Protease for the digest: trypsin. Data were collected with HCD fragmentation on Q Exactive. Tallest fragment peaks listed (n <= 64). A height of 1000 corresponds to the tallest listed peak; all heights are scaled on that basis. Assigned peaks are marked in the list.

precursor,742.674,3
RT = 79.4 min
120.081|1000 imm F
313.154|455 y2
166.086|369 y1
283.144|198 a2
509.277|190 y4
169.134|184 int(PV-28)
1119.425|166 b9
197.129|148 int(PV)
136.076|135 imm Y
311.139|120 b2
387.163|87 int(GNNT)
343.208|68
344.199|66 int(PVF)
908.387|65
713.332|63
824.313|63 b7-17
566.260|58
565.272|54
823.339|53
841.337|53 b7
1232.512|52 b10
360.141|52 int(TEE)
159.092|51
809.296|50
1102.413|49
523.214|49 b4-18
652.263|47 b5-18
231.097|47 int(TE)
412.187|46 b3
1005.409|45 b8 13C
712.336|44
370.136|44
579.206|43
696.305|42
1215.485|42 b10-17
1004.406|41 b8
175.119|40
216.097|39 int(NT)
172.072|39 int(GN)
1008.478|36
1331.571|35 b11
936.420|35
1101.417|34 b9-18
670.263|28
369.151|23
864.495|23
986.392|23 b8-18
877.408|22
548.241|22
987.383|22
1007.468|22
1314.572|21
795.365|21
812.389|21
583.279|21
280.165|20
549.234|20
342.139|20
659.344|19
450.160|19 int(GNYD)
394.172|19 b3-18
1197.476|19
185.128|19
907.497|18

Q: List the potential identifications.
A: FYTEEGNYDLVGNNTPVFF - firm